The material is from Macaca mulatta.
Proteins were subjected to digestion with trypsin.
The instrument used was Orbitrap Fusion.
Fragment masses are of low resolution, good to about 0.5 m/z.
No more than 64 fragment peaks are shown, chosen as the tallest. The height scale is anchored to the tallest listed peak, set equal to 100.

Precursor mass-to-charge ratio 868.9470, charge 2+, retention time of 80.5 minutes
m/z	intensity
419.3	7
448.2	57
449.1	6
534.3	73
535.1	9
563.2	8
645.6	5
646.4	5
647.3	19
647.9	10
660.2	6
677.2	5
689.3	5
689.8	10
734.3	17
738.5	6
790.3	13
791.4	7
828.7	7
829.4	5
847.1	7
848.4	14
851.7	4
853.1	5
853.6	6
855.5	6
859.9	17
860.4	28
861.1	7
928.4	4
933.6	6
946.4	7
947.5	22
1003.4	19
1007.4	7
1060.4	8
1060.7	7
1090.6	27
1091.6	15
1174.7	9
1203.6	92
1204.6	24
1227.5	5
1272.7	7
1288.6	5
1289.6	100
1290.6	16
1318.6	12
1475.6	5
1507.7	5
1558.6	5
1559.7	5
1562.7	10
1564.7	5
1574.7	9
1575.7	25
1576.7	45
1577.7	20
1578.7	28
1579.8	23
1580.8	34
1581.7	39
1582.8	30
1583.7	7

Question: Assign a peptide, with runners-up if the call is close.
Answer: [TMTpro]-NDLSGGVLNDWSR
P(correct): 99%

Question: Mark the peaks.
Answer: 419.3 [b1]; 448.2 [y3]; 449.1 [y3+i]; 534.3 [b2]; 535.1 [b2+i]; 563.2 [y4]; 647.3 [b3]; 660.2 [y5-NH3]; 677.2 [y5]; 734.3 [b4]; 790.3 [y6]; 791.4 [b5]; 848.4 [b6]; 859.9 [precursor-H2O^2]; 928.4 [y8-H2O]; 946.4 [y8]; 947.5 [b7]; 1003.4 [y9]; 1090.6 [y10]; 1091.6 [y10+i]; 1174.7 [b9]; 1203.6 [y11]; 1204.6 [y11+i]; 1272.7 [b10-NH3]; 1289.6 [b10]; 1290.6 [b10+i]; 1318.6 [y12]; 1475.6 [b11]; 1562.7 [b12]

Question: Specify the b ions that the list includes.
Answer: b1, b2, b3, b4, b5, b6, b7, b9, b10, b11 and b12.